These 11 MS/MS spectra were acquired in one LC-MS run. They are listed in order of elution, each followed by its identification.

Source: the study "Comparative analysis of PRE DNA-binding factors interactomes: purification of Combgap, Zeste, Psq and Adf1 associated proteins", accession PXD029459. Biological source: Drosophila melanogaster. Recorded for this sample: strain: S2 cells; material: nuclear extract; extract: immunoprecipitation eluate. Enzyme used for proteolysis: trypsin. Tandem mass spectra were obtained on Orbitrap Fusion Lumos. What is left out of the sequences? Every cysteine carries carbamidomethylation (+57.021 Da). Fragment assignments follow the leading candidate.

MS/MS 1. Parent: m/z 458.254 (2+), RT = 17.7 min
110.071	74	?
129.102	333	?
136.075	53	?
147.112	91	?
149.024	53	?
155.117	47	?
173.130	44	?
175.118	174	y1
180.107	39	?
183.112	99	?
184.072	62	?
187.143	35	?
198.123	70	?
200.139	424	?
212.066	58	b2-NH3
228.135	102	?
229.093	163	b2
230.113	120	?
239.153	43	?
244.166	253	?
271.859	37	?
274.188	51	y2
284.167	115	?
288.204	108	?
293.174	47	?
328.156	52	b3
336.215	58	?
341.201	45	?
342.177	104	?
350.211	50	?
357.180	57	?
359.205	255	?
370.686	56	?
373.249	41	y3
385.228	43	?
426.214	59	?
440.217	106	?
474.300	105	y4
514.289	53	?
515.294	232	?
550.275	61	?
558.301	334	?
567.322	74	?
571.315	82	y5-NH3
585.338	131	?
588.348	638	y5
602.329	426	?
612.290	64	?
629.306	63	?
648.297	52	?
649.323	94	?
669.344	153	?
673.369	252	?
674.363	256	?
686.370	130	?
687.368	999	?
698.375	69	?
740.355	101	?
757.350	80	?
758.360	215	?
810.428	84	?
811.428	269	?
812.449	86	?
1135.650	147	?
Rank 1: NNVNTVVR [0.98]
Formula: C37H66N14O13; Share of listed intensity explained: 15%; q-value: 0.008; Observed mass: 914.493 Da; Residues the ladder does not order: none

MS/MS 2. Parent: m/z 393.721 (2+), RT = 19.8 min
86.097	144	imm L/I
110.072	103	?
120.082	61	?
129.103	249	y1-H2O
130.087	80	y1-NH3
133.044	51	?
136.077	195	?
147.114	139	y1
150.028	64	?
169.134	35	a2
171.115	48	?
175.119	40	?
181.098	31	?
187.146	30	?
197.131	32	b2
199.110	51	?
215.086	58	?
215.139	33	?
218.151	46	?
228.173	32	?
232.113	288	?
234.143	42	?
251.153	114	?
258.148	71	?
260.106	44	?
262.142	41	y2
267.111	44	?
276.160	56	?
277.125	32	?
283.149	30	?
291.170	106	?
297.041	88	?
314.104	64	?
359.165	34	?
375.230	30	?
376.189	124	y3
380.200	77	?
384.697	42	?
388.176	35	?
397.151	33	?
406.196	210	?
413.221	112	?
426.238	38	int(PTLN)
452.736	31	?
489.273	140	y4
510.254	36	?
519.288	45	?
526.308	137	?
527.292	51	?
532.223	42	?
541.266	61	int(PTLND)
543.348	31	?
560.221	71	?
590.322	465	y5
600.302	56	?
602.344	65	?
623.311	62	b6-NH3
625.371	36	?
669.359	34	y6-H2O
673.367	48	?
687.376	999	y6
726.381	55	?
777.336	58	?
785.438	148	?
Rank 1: VPTLNDK [0.99]
Formula: C34H59N9O12; Share of listed intensity explained: 44%; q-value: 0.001; Observed mass: 785.427 Da; Residues the ladder does not order: none

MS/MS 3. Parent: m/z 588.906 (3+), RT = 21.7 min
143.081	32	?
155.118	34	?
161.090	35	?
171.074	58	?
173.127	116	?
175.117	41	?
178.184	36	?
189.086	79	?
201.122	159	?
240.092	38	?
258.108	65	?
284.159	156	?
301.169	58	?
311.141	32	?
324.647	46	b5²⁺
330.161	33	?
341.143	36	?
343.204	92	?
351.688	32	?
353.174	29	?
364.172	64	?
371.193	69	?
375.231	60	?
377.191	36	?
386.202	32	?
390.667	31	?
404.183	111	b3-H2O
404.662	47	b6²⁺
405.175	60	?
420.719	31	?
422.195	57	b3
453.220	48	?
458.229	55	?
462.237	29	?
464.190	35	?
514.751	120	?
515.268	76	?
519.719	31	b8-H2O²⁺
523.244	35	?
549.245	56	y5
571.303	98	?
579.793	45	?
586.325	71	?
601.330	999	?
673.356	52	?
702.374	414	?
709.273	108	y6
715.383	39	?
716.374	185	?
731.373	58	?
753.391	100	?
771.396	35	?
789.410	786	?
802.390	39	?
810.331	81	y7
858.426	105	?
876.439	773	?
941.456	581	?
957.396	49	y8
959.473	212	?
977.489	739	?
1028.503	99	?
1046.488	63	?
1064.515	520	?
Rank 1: HFHPECFTCGQCGK [0.90]
Formula: C74H105N23O22S3; Share of listed intensity explained: 7%; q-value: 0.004; Observed mass: 1763.696 Da; Residues the ladder does not order: H1-H3, P4-E5, G10-K14
Apparently also in the isolation window: LSTSSTPESIR (2+, m/z 589.31): y1 175.12; b2 201.12; y5 601.33; y6 702.37; y7 789.41; y8 876.44; y9 977.49; y10 1064.52

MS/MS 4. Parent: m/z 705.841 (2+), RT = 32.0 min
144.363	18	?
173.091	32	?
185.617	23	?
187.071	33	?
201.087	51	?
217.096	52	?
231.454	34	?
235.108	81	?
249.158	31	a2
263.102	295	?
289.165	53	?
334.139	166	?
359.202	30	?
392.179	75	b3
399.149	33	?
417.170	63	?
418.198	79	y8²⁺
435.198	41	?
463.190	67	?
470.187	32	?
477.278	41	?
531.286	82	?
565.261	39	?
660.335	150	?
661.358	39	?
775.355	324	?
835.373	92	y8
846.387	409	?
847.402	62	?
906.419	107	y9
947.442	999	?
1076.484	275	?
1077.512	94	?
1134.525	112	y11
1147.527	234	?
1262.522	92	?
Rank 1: LYDLAAETNSDAK [0.90]
Formula: C60H95N15O24; Share of listed intensity explained: 11%; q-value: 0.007; Observed mass: 1409.667 Da; Residues the ladder does not order: L1-Y2, A6-K13
Apparently also in the isolation window: FDAETADELENR (2+, m/z 705.31): b2 263.10; b3 334.14; y4 531.29; y6 775.36; y8 947.44; y9 1076.48; y10 1147.53

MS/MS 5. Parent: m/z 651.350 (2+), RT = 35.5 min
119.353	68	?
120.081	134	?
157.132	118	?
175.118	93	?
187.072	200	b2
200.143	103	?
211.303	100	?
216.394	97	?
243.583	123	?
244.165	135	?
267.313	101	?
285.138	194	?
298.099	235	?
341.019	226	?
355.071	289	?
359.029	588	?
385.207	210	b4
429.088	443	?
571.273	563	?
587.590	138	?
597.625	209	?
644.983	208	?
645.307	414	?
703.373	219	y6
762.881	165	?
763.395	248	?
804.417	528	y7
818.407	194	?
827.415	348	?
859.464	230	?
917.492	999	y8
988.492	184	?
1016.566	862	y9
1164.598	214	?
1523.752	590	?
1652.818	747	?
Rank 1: DAVVITEDQALK [0.90]
Formula: C56H96N14O21; Share of listed intensity explained: 29%; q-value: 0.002; Observed mass: 1300.685 Da; Residues the ladder does not order: D1-A2, E7-K12

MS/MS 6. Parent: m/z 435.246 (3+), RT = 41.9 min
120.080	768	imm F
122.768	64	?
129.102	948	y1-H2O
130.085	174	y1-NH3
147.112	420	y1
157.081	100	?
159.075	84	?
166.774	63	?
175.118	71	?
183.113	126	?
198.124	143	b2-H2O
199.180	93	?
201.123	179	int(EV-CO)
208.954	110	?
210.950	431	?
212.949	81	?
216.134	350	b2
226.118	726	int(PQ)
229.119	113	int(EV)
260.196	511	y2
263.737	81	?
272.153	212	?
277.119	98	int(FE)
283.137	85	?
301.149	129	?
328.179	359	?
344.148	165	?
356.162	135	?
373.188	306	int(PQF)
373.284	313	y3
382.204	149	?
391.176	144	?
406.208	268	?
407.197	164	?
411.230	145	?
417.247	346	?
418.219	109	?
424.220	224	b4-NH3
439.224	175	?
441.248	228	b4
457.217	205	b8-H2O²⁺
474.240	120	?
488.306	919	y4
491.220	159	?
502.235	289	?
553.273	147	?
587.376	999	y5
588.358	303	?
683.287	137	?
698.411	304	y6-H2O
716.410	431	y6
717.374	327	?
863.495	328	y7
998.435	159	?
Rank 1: SKPQFEVDIIK [0.99]
Formula: C60H98N14O18; Share of listed intensity explained: 61%; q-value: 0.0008; Observed mass: 1302.716 Da; Residues the ladder does not order: S1-K2, P3-Q4

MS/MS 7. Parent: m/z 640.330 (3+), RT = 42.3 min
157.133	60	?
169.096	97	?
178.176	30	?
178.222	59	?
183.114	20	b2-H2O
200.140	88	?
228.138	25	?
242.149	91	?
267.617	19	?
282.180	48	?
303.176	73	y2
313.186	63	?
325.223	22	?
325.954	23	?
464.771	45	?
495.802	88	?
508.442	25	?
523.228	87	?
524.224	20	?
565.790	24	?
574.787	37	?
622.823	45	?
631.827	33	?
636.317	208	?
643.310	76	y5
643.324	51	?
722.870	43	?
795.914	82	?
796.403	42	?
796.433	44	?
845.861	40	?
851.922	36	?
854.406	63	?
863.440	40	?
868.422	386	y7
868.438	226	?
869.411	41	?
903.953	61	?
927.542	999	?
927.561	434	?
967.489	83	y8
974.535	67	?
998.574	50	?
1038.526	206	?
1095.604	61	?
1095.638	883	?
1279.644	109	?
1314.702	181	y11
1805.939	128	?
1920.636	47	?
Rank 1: LSQFEPLHVPQPQDQR [0.90]
Formula: C85H131N25O26; Share of listed intensity explained: 14%; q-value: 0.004; Observed mass: 1917.968 Da; Residues the ladder does not order: L1-E5, P6-H8, P10-Q11, P12-D14, Q15-R16

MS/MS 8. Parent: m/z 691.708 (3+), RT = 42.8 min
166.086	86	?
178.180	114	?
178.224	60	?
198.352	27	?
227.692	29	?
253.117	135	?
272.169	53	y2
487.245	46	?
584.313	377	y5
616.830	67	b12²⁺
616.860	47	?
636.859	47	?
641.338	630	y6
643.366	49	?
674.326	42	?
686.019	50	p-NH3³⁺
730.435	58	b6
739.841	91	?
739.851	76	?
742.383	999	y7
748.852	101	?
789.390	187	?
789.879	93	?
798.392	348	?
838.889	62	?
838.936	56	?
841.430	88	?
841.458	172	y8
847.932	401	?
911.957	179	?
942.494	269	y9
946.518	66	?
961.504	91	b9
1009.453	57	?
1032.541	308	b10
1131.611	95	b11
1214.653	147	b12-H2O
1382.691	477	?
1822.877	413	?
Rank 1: KFNNLLSSGAVTVTGPSQPR [0.90]
Formula: C90H149N27O29; Share of listed intensity explained: 50%; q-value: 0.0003; Observed mass: 2072.102 Da; Residues the ladder does not order: K1-L6, S7-G9, P16-Q18, P19-R20

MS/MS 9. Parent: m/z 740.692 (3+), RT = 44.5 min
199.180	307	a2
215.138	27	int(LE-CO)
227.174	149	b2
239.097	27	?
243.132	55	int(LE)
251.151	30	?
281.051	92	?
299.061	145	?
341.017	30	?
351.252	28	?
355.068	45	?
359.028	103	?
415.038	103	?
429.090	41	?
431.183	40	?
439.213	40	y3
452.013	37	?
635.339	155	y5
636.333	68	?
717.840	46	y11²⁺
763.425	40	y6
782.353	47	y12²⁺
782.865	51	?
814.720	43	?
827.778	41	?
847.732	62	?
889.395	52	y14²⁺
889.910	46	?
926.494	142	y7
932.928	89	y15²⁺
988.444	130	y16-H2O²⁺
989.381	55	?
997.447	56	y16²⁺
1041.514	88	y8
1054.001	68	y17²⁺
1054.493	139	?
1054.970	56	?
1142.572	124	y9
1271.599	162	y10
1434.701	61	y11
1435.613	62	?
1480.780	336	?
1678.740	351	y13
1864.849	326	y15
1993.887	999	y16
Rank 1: ILESVDEYETDYKPVYEK [0.99]
Formula: C101H150N20O36; Share of listed intensity explained: 68%; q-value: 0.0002; Observed mass: 2219.054 Da; Residues the ladder does not order: P14-V15, Y16-K18

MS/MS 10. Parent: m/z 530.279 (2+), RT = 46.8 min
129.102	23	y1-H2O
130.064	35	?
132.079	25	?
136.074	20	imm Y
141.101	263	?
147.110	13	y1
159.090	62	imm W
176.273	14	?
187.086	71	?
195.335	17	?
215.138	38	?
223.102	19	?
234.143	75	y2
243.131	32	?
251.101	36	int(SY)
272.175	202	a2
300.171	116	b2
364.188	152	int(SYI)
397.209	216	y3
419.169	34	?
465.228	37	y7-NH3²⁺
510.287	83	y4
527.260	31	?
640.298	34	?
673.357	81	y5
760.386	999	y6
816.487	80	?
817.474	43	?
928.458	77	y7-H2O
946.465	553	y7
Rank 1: IWSYIYSK [0.99]
Formula: C53H74N10O13; Share of listed intensity explained: 79%; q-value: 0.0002; Observed mass: 1058.543 Da; Residues the ladder does not order: none

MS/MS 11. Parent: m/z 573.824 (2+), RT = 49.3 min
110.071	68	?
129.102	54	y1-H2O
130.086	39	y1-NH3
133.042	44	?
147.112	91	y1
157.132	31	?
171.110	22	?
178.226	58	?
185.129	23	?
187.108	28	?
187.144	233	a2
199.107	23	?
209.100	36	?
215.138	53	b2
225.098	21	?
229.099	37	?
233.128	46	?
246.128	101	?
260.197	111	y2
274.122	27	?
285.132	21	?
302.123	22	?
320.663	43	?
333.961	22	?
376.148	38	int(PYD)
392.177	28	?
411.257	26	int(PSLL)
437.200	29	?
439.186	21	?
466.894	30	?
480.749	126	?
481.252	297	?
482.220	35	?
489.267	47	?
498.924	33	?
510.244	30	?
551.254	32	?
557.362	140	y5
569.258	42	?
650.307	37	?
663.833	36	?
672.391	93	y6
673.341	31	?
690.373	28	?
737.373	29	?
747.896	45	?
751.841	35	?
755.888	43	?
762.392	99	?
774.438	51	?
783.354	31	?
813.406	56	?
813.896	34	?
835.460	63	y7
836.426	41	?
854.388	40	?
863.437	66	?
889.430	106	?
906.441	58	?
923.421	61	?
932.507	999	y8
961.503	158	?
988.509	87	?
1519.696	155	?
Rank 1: TLPYDPSLLK [0.99]
Formula: C54H87N11O16; Share of listed intensity explained: 41%; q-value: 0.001; Observed mass: 1145.633 Da; Residues the ladder does not order: T1-L2, P6-L8
Apparently also in the isolation window: CLAHSVDALNSHVDWVNDIK (4+, m/z 574.03): b2 274.12; b4 482.22; y4 489.27; y8 988.51; b14 1519.70